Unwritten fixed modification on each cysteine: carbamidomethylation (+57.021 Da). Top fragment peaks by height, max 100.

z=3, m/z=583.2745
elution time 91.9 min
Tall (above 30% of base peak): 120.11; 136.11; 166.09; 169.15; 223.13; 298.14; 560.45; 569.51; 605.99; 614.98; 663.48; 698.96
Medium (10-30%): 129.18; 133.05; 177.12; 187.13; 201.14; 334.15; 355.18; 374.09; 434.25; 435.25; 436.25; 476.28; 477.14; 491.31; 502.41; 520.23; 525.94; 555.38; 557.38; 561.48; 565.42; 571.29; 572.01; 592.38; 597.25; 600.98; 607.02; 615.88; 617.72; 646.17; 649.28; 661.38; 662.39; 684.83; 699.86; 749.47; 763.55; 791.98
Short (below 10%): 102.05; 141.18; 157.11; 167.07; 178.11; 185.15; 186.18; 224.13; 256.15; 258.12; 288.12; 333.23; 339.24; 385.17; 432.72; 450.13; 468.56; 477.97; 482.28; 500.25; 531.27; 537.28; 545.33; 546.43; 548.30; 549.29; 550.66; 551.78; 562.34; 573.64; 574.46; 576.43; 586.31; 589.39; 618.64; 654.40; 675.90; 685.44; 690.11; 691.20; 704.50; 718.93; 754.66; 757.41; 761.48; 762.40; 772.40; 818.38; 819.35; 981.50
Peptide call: KPLHLDGGYCSPAEGF - 99%
Chemical formula: C78H114N20O24S
Calculated mass: 1746.8036 Da
Observed mass: 1746.802 Da
Cleavage: one end was not made by the enzyme
Residues the ladder does not order: K1-L3, C10-S11
Fragment matches: 120.11 = Imm-F | 136.11 = Imm-Y | 166.09 = y1 | 223.13 = y2 | 334.15 = y3-H2O | 339.24 = b3 | 476.28 = b4 | 491.31 = b9 2+ | 520.23 = y5 | 571.29 = b10 2+ or b5-H2O | 589.39 = b5 | 605.99 = b11-H2O 2+ | 614.98 = b11 2+ | 663.48 = b12 2+ | 698.96 = b13 2+ | 704.50 = b6 | 761.48 = b7 | 763.55 = b14 2+ | 791.98 = b15 2+ | 818.38 = b8 | 981.50 = b9

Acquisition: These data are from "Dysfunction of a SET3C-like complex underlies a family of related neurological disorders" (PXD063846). This one is from Mus musculus. Digestion enzyme: trypsin. Fragmentation method: HCD. Low-resolution MS/MS; allow 0.5 m/z on fragment masses.